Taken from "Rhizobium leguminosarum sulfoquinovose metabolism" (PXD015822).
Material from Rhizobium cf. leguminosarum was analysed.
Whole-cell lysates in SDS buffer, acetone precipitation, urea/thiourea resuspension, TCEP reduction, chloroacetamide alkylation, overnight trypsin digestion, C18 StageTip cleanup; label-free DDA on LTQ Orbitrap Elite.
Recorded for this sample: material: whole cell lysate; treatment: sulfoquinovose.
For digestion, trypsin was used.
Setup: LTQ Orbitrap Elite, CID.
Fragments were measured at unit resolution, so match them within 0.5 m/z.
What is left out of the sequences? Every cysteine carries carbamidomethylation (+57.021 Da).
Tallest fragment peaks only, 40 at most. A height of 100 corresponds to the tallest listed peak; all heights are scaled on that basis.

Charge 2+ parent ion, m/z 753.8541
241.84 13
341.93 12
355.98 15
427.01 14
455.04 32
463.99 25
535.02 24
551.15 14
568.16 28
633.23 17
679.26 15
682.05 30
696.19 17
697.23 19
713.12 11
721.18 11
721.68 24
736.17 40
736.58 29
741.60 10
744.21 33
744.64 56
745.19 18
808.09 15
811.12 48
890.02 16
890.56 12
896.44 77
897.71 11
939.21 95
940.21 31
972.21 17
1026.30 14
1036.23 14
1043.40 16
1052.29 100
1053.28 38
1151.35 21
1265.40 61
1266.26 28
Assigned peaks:
| m/z | ion |
|---|---|
| 241.84 | b2 |
| 355.98 | b3 |
| 427.01 | a4 |
| 455.04 | b4 |
| 463.99 | y3 |
| 535.02 | y4 |
| 551.15 | b5-NH3 |
| 568.16 | b5 |
| 633.23 | y10++ |
| 679.26 | b6-NH3 |
| 682.05 | y5 |
| 696.19 | b6 |
| 697.23 | y11++ |
| 744.64 | parent-H2O++ |
| 811.12 | y6 |
| 939.21 | y7 |
| 940.21 | y7 isotope |
| 972.21 | b8 |
| 1026.30 | b9-NH3 |
| 1043.40 | b9 |
| 1052.29 | y8 |
| 1053.28 | y8 isotope |
| 1151.35 | y9 |
| 1265.40 | y10 |
| 1266.26 | y10 isotope |
Peptide: IQNVLQEM[Oxidation]ACER
Est. probability: 99%
Modifications: oxidation on M8
Mass error: -2.0 ppm
Cleavages seen: 9 of 11
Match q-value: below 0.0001
Source protein: Thymidylate kinase (ELH90_35460, A0A7M3DJD9)
Position in protein: 180-191